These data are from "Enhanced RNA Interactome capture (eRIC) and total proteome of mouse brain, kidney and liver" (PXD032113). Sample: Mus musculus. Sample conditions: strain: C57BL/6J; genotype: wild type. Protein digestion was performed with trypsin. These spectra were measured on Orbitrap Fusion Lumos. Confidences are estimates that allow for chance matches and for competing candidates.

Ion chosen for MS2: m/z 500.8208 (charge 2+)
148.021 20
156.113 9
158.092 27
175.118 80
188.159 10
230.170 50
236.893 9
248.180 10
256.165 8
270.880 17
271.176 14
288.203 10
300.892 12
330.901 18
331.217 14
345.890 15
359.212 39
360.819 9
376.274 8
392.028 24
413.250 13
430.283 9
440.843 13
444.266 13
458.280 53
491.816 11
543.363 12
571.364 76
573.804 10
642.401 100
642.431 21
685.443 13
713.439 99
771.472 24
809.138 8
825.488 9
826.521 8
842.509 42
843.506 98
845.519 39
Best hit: (tmt)-EVIAALR
How sure: 30%
Other contenders: (tmt)-EVLAALR, probability 30%; (tmt)-EVLAAIR, probability 30%
Leucine and isoleucine cannot be told apart here.
Fragment ions (best match):
- 175.118: y1
- 288.203: y2
- 543.363: y5
- 642.431: y6
- 359.212: b1
- 458.280: b2
- 571.364: b3
- 642.401: b4
- 713.439: b5
- 826.521: b6
- 158.092: y1-NH3
- 271.176: y2-NH3
- 413.250: y4-NH3
- 331.217: a1
- 685.443: a5
- 491.816: prec-H2O 2+
- 256.165: int. IAA
- 230.170: cleaved tag